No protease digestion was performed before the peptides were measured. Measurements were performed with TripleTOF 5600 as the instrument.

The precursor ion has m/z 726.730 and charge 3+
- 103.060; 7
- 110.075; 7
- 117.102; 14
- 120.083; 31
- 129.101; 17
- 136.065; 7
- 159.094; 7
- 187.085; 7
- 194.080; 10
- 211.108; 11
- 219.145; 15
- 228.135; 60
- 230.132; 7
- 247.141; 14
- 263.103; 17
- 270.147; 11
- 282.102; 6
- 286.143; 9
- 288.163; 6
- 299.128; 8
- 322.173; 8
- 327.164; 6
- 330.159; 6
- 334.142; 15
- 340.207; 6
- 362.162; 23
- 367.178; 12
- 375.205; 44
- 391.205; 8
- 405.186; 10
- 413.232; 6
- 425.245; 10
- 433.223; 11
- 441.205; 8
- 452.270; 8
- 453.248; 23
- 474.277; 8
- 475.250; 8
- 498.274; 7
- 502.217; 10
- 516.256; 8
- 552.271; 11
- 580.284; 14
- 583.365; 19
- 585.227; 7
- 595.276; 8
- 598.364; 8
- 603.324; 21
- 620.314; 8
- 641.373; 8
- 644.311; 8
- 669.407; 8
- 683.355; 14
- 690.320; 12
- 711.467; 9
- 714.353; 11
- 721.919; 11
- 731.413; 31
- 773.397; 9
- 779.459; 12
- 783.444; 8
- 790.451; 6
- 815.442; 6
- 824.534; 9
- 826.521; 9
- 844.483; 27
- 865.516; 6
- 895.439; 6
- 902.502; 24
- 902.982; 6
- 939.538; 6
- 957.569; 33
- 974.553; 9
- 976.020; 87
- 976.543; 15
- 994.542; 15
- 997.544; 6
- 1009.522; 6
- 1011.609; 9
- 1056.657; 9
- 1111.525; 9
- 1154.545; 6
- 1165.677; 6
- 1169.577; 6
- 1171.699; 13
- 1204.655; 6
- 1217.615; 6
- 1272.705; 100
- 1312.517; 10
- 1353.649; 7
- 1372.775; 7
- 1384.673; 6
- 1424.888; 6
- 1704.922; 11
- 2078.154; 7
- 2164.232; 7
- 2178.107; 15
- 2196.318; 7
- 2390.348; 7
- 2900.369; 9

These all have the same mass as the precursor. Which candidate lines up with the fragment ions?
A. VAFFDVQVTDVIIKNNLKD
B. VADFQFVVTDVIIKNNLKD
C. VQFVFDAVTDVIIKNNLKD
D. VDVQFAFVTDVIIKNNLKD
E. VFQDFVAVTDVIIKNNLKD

C fits best. b and y ions with a match: 7 for A, 7 for B, 12 for C, 6 for D and 9 for E.

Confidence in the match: 0.99
Fragment ions: 1272.71 (y11), 976.02 (y17++), 228.14 (b2), 375.21 (b3), 957.57 (y8), 731.41 (y6), 120.08 (immonium F), 844.48 (y7), 902.50 (b16++), 603.32 (b5-H2O), 334.14 (internal-FDA), 721.92 (y13++), 211.11 (b2-NH3), 1704.92 (y15), 1056.66 (y9), 286.14 (internal-DAV), 474.28 (b4)